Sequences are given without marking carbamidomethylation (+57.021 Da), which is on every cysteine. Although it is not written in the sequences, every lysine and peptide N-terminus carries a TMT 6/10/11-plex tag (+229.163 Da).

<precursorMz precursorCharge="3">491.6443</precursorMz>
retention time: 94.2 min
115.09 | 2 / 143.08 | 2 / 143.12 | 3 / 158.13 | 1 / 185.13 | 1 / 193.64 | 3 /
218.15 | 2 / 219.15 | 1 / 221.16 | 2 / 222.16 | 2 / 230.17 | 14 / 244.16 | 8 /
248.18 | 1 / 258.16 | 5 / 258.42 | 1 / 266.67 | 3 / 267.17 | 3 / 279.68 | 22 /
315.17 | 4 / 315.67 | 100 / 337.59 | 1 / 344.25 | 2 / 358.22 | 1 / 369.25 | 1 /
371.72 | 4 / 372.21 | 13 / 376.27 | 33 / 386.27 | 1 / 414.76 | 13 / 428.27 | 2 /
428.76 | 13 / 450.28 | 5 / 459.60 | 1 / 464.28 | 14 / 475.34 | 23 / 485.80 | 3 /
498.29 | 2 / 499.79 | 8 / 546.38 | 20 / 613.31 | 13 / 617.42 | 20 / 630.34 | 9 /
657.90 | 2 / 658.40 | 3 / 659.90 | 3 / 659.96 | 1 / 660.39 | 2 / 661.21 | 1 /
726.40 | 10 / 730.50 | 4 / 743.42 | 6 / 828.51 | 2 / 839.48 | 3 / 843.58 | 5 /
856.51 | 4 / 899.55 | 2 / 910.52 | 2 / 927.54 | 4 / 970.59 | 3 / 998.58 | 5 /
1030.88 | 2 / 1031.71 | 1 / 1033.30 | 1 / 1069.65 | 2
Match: REDLLAAVK
Probability correct: 99%
Monoisotopic mass: 1471.9128 Da
Precursor mass error: -1.2 ppm
Explained intensity: 76%
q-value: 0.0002
Protein: Collagen alpha-1(XII) chain (Col12a1, Q60847)
Taxon: Mus musculus
Stretches of unproven order: none
Assignments: 115.09 (AA-CO internal) | 143.08 (AA internal) | 185.13 (LA internal) | 193.64 (b1++) | 230.17 (cleaved tag) | 258.16 (b2++) | 315.67 (b3++) | 372.21 (b4++) | 376.27 (y1) | 386.27 (b1) | 428.76 (b5++) | 464.28 (b6++) | 475.34 (y2) | 498.29 (b2-NH3) | 499.79 (b7++) | 546.38 (y3) | 613.31 (b3-NH3) | 617.42 (y4) | 630.34 (b3) | 726.40 (b4-NH3) | 730.50 (y5) | 743.42 (b4) | 828.51 (a5) | 839.48 (b5-NH3) | 843.58 (y6) | 856.51 (b5) | 899.55 (a6) | 910.52 (b6-NH3) | 927.54 (b6) | 970.59 (a7) | 998.58 (b7)

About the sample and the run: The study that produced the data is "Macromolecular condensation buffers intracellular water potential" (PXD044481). Sample source (organism): Mus musculus. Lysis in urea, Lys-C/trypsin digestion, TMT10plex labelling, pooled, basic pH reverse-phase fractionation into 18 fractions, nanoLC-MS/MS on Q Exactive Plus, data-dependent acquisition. Sample conditions: material: primary lung fibroblasts; tmt channels: control, hypoosmotic, hyperosmotic, low temperature, high temperature (duplicates) mixed in one run. Proteins were digested with trypsin. Fragmentation = HCD.